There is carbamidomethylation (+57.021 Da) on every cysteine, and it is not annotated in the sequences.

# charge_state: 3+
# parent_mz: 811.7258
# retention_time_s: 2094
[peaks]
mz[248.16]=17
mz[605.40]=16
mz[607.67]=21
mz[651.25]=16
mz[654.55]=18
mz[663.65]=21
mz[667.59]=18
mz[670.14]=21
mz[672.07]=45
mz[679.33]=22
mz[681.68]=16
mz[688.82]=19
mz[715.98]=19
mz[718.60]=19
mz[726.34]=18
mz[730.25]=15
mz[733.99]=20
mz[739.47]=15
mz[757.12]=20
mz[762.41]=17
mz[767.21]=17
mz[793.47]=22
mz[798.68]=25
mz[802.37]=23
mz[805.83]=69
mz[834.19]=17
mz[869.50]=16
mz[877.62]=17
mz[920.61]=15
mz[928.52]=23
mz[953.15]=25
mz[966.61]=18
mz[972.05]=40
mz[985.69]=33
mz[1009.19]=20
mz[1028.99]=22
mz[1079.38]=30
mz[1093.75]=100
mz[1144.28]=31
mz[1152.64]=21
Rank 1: RRVQEAAQGAAAQEEASSESETK 90%
Modified residues: none
Calculated mass: 2432.1528 Da
Explained intensity: 45%
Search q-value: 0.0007
Protein: Small ribosomal subunit protein bS16m (MRPS16, A0A6J0UUQ6)
Protein positions: 113-135
Organism: Pogona vitticeps
Measured neutral mass: 2432.156 Da
Residues whose order the peaks leave open: R1-A12, Q13-E14, S18-E19
Ions assigned:
248.16: y2
767.21: y7
605.40: b12++
733.99: b14++
798.68: b15++
834.19: b16++
877.62: b17++
985.69: b19++
1028.99: b20++
1093.75: b21++
1144.28: b22++
1079.38: y10-NH3
793.47: b7-H2O
805.83: precursor-H2O+++

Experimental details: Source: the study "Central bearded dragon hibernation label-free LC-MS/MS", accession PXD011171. Sample source (organism): Pogona vitticeps. Digestion protease: trypsin. MS/MS acquired on Orbitrap Fusion Lumos. Fragment m/z values are accurate only to about 0.5.